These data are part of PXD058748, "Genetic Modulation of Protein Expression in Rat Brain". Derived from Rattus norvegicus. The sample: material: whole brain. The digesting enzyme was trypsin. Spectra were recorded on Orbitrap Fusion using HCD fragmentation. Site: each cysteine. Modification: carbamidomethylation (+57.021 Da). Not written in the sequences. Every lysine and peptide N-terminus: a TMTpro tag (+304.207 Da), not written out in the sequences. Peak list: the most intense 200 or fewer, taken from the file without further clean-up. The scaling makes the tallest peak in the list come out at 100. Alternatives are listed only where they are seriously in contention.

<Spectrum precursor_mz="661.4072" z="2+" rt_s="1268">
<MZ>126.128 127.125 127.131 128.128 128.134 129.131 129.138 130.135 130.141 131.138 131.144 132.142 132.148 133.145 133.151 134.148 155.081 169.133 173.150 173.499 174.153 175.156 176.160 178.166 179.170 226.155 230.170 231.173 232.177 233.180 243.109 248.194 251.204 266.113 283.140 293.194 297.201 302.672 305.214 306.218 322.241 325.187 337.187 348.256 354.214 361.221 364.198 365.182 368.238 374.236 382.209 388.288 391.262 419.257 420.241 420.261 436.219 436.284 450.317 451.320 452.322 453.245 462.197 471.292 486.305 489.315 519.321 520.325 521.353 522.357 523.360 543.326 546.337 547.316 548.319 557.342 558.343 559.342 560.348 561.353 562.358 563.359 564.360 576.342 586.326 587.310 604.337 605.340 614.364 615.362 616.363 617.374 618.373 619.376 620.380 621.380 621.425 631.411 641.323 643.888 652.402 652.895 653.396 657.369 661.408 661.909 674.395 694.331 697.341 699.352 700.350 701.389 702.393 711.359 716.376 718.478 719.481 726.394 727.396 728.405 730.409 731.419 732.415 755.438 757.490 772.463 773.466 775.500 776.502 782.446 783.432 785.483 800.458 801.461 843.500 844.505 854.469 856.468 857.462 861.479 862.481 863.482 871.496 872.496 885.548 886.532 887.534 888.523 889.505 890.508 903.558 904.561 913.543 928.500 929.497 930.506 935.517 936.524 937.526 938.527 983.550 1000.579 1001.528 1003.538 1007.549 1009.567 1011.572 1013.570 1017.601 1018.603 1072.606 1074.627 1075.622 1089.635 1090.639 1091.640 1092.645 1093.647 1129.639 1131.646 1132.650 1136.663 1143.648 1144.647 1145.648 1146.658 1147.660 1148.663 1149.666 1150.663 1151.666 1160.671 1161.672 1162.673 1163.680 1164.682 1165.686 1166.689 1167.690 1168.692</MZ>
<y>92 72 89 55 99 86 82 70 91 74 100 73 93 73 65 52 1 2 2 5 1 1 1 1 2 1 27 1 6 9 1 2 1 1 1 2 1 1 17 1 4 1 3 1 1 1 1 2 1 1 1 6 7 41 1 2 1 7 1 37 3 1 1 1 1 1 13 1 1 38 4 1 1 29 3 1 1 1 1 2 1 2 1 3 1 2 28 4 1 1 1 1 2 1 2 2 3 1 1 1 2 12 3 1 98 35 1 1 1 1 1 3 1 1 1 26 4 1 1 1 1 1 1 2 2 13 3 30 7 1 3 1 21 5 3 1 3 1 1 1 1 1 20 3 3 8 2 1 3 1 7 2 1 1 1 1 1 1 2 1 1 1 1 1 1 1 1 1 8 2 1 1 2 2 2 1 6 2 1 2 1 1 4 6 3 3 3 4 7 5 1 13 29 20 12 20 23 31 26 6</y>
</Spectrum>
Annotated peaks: 451.320 -> y1 +K; 522.357 -> y2 +A; 621.425 -> y3 +V; 718.478 -> y4 +P; 775.500 -> y5 +G; 903.558 -> y6 +Q; 419.257 -> b1 +N; 547.316 -> b2 +Q; 604.337 -> b3 +G; 701.389 -> b4 +P; 800.458 -> b5 +V; 871.496 -> b6 +A; 886.532 -> y6-17; 586.326 -> b3-18; 587.310 -> b3-17; 782.446 -> b5-18; 783.432 -> b5-17; 854.469 -> b6-17; 391.262 -> a1; 519.321 -> a2; 576.342 -> a3; 772.463 -> a5; 843.500 -> a6; 652.402 -> precursor-18^2; 652.895 -> precursor-17^2; 661.408 -> precursor^2; 155.081 -> internal GP; 283.140 -> internal QGP; 325.187 -> internal GPVA; 382.209 -> internal QGPV; 305.214 -> tag ion; 126.128 -> tag reporter; 127.125 -> tag reporter; 127.131 -> tag reporter; 128.128 -> tag reporter; 128.134 -> tag reporter; 129.131 -> tag reporter; 129.138 -> tag reporter; 130.135 -> tag reporter; 130.141 -> tag reporter; 131.138 -> tag reporter; 131.144 -> tag reporter; 132.142 -> tag reporter; 132.148 -> tag reporter; 133.145 -> tag reporter; 133.151 -> tag reporter; 134.148 -> tag reporter; 306.218 -> tag ion isotope; 420.261 -> b1 isotope; 452.322 -> y1 isotope; 520.325 -> a2 isotope; 523.360 -> y2 isotope; 548.319 -> b2 isotope; 605.340 -> b3 isotope; 653.396 -> precursor-17^2 isotope; 661.909 -> precursor^2 isotope; 702.393 -> b4 isotope; 719.481 -> y4 isotope; 773.466 -> a5 isotope; 776.502 -> y5 isotope; 801.461 -> b5 isotope; 844.505 -> a6 isotope; 872.496 -> b6 isotope; 887.534 -> y6-17 isotope; 904.561 -> y6 isotope
Best hit: NQGPVAK
Probability correct: 99%
Modifications: only the fixed ones
Mass error: -0.9 ppm
Intensity explained: 81%
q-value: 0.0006
Source protein: Microtubule-associated protein 6 (Map6, Q63560)
Residues whose order the peaks leave open: none